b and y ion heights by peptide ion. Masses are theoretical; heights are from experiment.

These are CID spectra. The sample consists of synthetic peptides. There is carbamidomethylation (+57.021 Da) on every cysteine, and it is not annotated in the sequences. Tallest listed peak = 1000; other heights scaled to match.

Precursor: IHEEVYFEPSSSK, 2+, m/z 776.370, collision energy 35
- {234.145, 60} "y2"
- {251.150, 250} "b2"
- {321.177, 30} "y3"
- {380.193, 180} "b3"
- {408.209, 20} "y4"
- {505.262, 530} "y5"
- {509.235, 140} "b4"
- {608.304, 370} "b5"
- {616.285, 80} "b10²⁺"
- {634.304, 160} "y6"
- {719.828, 720} "y12²⁺"
- {771.367, 20} "b6"
- {781.373, 80} "y7"
- {918.436, 190} "b7"
- {944.436, 780} "y8"
- {1043.504, 280} "y9"
- {1047.478, 460} "b8"
- {1144.531, 10} "b9"
- {1172.547, 320} "y10"
- {1231.563, 10} "b10"
- {1301.590, 1000} "y11"
- {1318.595, 30} "b11"
- {1405.627, 20} "b12"

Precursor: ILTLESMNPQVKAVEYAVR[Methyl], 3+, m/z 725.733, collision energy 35
- {227.175, 40} "b2"
- {288.203, 20} "y2"
- {328.223, 50} "b3"
- {359.240, 30} "y3"
- {375.711, 10} "y6²⁺"
- {411.229, 10} "y7²⁺"
- {441.307, 20} "b4"
- {475.277, 130} "y8²⁺"
- {522.303, 120} "y4"
- {524.811, 30} "y9²⁺"
- {570.350, 60} "b5"
- {588.840, 30} "y10²⁺"
- {637.367, 250} "y11²⁺"
- {651.346, 260} "y5"
- {657.382, 50} "b6"
- {677.874, 60} "b12²⁺"
- {694.388, 280} "y12²⁺"
- {713.392, 300} "b13²⁺"
- {750.414, 80} "y6"
- {759.909, 200} "y13²⁺"
- {762.926, 70} "b14²⁺"
- {788.422, 20} "b7"
- {803.424, 500} "y14²⁺"
- {821.452, 60} "y7"
- {827.448, 80} "b15²⁺"
- {867.946, 740} "y15²⁺"
- {902.465, 100} "b8"
- {908.979, 40} "b16²⁺"
- {924.488, 340} "y16²⁺"
- {944.498, 80} "b17²⁺"
- {949.547, 30} "y8"
- {975.012, 1000} "y17²⁺"
- {994.032, 20} "b18²⁺"
- {1031.554, 90} "y18²⁺"
- {1048.615, 10} "y9"
- {1226.645, 40} "b11"

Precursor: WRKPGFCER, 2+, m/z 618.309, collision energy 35
- {175.119, 50} "y1"
- {284.671, 90} "b4²⁺"
- {304.162, 40} "y2"
- {343.188, 300} "b2"
- {383.171, 20} "y6²⁺"
- {386.716, 30} "b6²⁺"
- {447.219, 130} "y7²⁺"
- {464.192, 50} "y3"
- {466.732, 20} "b7²⁺"
- {471.283, 300} "b3"
- {525.269, 110} "y8²⁺"
- {531.253, 100} "b8²⁺"
- {568.335, 60} "b4"
- {611.261, 100} "y4"
- {625.357, 10} "b5"
- {668.282, 100} "y5"
- {765.335, 1000} "y6"
- {772.425, 90} "b6"
- {893.430, 850} "y7"
- {932.456, 30} "b7"
- {1061.499, 480} "b8"

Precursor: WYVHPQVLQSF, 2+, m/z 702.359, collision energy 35
- {253.118, 815} "y2"
- {381.177, 565} "y3"
- {406.198, 272} "b6²⁺"
- {494.261, 283} "y4"
- {576.303, 43} "b9²⁺"
- {593.329, 22} "y5"
- {609.319, 924} "y10²⁺"
- {619.819, 620} "b10²⁺"
- {683.330, 43} "b5"
- {721.388, 152} "y6"
- {910.457, 217} "b7"
- {1023.541, 902} "b8"
- {1151.600, 1000} "b9"
- {1238.632, 402} "b10"

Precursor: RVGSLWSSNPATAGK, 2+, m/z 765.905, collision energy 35
- {256.177, 20} "b2"
- {275.171, 110} "y3"
- {313.198, 20} "b3"
- {373.196, 20} "y8²⁺"
- {376.219, 200} "y4"
- {400.230, 30} "b4"
- {416.712, 30} "y9²⁺"
- {437.233, 20} "b8²⁺"
- {447.256, 40} "y5"
- {494.254, 20} "b9²⁺"
- {509.751, 20} "y10²⁺"
- {513.314, 110} "b5"
- {542.780, 40} "b10²⁺"
- {544.309, 410} "y6"
- {578.299, 40} "b11²⁺"
- {609.809, 50} "y12²⁺"
- {628.823, 90} "b12²⁺"
- {638.320, 40} "y13²⁺"
- {658.352, 90} "y7"
- {664.341, 60} "b13²⁺"
- {687.854, 30} "y14²⁺"
- {692.852, 70} "b14²⁺"
- {699.394, 240} "b6"
- {745.384, 90} "y8"
- {786.426, 80} "b7"
- {832.416, 120} "y9"
- {873.458, 120} "b8"
- {987.501, 1000} "b9"
- {1018.495, 90} "y10"
- {1084.553, 30} "b10"
- {1131.579, 20} "y11"
- {1155.591, 360} "b11"
- {1256.638, 270} "b12"
- {1275.633, 20} "y13"
- {1327.675, 360} "b13"
- {1374.701, 20} "y14"
- {1384.697, 190} "b14"

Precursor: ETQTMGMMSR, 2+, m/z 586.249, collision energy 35
- {175.119, 20} "y1"
- {231.098, 20} "b2"
- {262.151, 170} "y2"
- {359.156, 20} "b3"
- {393.191, 450} "y3"
- {407.174, 10} "y7²⁺"
- {460.204, 40} "b4"
- {471.204, 140} "y8²⁺"
- {521.728, 10} "y9²⁺"
- {524.232, 130} "y4"
- {581.253, 1000} "y5"
- {648.266, 20} "b6"
- {712.294, 340} "y6"
- {779.306, 40} "b7"
- {813.342, 330} "y7"
- {910.347, 20} "b8"
- {941.400, 80} "y8"
- {997.379, 10} "b9"

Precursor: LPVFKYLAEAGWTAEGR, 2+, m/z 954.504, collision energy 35
- {310.213, 40} "b3"
- {361.183, 30} "y3"
- {432.220, 40} "y4"
- {457.281, 90} "b4"
- {531.305, 20} "b9²⁺"
- {533.268, 180} "y5"
- {566.824, 30} "b10²⁺"
- {580.788, 30} "y11²⁺"
- {585.376, 200} "b5"
- {688.374, 10} "b12²⁺"
- {719.347, 210} "y6"
- {726.367, 130} "y13²⁺"
- {748.439, 250} "b6"
- {774.417, 20} "b14²⁺"
- {776.369, 700} "y7"
- {799.902, 390} "y14²⁺"
- {838.938, 20} "b15²⁺"
- {847.406, 630} "y8"
- {849.436, 110} "y15²⁺"
- {861.523, 380} "b7"
- {867.448, 30} "b16²⁺"
- {897.962, 160} "y16²⁺"
- {932.560, 460} "b8"
- {976.448, 540} "y9"
- {1047.485, 870} "y10"
- {1061.603, 330} "b9"
- {1132.640, 460} "b10"
- {1160.569, 680} "y11"
- {1189.662, 140} "b11"
- {1323.633, 1000} "y12"
- {1375.741, 130} "b12"
- {1451.728, 170} "y13"
- {1476.789, 60} "b13"
- {1547.826, 40} "b14"
- {1598.796, 160} "y14"
- {1676.868, 80} "b15"
- {1697.865, 40} "y15"
- {1733.890, 20} "b16"

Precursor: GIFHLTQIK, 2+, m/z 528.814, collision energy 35
- {171.113, 20} "b2"
- {245.155, 10} "y4²⁺"
- {260.197, 40} "y2"
- {318.181, 20} "b3"
- {370.227, 360} "y6²⁺"
- {388.255, 30} "y3"
- {399.219, 10} "b7²⁺"
- {443.761, 1000} "y7²⁺"
- {455.240, 120} "b4"
- {489.303, 330} "y4"
- {500.303, 30} "y8²⁺"
- {568.324, 180} "b5"
- {602.387, 450} "y5"
- {669.372, 60} "b6"
- {739.446, 340} "y6"
- {797.430, 110} "b7"
- {886.515, 200} "y7"
- {910.515, 200} "b8"

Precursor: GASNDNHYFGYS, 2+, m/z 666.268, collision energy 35
- {269.113, 50} "y2"
- {326.135, 30} "y3"
- {445.168, 30} "b5"
- {473.203, 50} "y4"
- {532.215, 30} "b10²⁺"
- {559.211, 30} "b6"
- {602.239, 100} "y10²⁺"
- {613.747, 1000} "b11²⁺"
- {636.266, 30} "y5"
- {637.757, 10} "y11²⁺"
- {696.270, 30} "b7"
- {773.325, 10} "y6"
- {859.333, 70} "b8"
- {887.368, 50} "y7"
- {1002.395, 40} "y8"
- {1006.401, 220} "b9"
- {1063.423, 120} "b10"
- {1116.438, 20} "y9"
- {1203.470, 10} "y10"
- {1226.486, 20} "b11"

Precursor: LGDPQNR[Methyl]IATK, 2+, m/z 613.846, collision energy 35
- {248.160, 20} "y2"
- {286.140, 10} "b3"
- {301.703, 60} "y5²⁺"
- {319.198, 10} "y3"
- {432.282, 20} "y4"
- {454.751, 10} "b8²⁺"
- {471.280, 1000} "y8²⁺"
- {490.270, 20} "b9²⁺"
- {528.793, 50} "y9²⁺"
- {540.793, 30} "b10²⁺"
- {557.304, 40} "y10²⁺"
- {716.441, 30} "y6"
- {795.411, 30} "b7"
- {908.495, 20} "b8"
- {941.553, 20} "y8"
- {979.532, 60} "b9"
- {1080.580, 40} "b10"

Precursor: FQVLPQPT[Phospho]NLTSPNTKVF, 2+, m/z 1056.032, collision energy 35
- {375.203, 300} "b3"
- {393.250, 50} "y3"
- {488.287, 250} "b4"
- {494.297, 20} "y4"
- {585.340, 20} "b5"
- {608.340, 30} "y5"
- {651.310, 30} "y11²⁺"
- {699.837, 20} "y12²⁺"
- {705.393, 480} "y6"
- {713.398, 200} "b6"
- {763.866, 270} "y13²⁺"
- {792.425, 200} "y7"
- {810.451, 180} "b7"
- {812.393, 660} "y14²⁺"
- {868.935, 320} "y15²⁺"
- {893.473, 220} "y8"
- {918.469, 130} "y16²⁺"
- {923.959, 20} "b16²⁺"
- {973.493, 280} "b17²⁺"
- {982.498, 40} "y17²⁺"
- {991.465, 40} "b8"
- {1006.557, 10} "y9"
- {1105.508, 20} "b9"
- {1120.600, 160} "y10"
- {1218.592, 60} "b10"
- {1301.614, 130} "y11"
- {1319.640, 60} "b11"
- {1398.667, 310} "y12"
- {1406.672, 170} "b12"
- {1526.725, 100} "y13"
- {1617.767, 10} "b14"
- {1623.778, 1000} "y14"
- {1718.815, 20} "b15"
- {1736.862, 100} "y15"
- {1835.930, 20} "y16"

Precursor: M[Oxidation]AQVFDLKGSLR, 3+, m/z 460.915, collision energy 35
- {175.119, 21} "y1"
- {219.080, 85} "b2"
- {280.679, 43} "y5²⁺"
- {337.221, 1000} "y6²⁺"
- {347.138, 85} "b3"
- {375.235, 21} "y3"
- {394.735, 128} "y7²⁺"
- {432.257, 277} "y4"
- {446.207, 85} "b4"
- {468.269, 192} "y8²⁺"
- {517.803, 468} "y9²⁺"
- {560.352, 43} "y5"
- {581.833, 617} "y10²⁺"
- {593.275, 43} "b5"
- {617.351, 255} "y11²⁺"
- {708.302, 170} "b6"